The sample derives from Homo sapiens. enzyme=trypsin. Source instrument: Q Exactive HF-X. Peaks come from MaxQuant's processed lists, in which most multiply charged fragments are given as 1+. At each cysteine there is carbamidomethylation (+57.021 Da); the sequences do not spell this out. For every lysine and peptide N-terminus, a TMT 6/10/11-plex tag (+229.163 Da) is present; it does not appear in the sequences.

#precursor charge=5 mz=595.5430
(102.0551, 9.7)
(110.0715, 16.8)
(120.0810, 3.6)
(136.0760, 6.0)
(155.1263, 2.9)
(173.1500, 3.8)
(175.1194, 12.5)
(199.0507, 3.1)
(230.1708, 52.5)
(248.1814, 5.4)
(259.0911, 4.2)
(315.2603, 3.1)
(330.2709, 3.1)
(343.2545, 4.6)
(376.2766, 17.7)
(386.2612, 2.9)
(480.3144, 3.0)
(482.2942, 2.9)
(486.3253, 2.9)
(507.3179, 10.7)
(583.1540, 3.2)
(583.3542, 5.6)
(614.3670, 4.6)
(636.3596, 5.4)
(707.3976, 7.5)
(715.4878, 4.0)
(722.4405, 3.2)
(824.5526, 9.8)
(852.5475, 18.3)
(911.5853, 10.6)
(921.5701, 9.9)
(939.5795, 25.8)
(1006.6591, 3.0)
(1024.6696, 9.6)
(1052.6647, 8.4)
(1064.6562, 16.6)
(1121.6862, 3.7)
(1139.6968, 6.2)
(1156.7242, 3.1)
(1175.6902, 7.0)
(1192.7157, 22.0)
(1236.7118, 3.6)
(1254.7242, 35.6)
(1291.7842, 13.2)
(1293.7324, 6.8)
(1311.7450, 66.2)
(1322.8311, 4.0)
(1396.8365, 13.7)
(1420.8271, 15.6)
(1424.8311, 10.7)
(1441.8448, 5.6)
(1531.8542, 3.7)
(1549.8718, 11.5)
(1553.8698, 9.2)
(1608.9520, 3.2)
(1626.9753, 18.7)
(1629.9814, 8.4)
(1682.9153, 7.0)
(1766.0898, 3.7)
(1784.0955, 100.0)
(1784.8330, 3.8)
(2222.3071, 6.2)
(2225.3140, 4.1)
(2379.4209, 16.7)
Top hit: AKGHSLSDGLEEVQKAEMK
Posterior probability: 99%
Formula: C118[13C]16H225N29[15N]4O39S; Calculated monoisotopic mass: 2972.6776 Da; Share of listed intensity explained: 65%; Backbone bonds with an ion: 16 of 18; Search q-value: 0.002; From protein: Metaxin-2 (MTX2, O75431); Observed mass: 2972.679 Da; Residues the ladder does not order: A1-G3
Peak annotations:
102.0551	imm E
110.0715	imm H
230.1708	whole tag
259.0911	internal EE
376.2766	y1
486.3253	internal QK
507.3179	y2
636.3596	y3
707.3976	y4
715.4878	b3
824.5526	a4
852.5475	b4
911.5853	a5
921.5701	b5-H2O
939.5795	b5
1024.6696	a6
1052.6647	b6
1064.6562	y5
1121.6862	b7-H2O
1139.6968	b7
1175.6902	y6-NH3
1192.7157	y6
1236.7118	b8-H2O
1254.7242	b8
1291.7842	y7
1293.7324	b9-H2O
1311.7450	b9
1396.8365	a10
1420.8271	y8
1424.8311	b10
1531.8542	y9-H2O
1549.8718	y9
1553.8698	b11
1682.9153	b12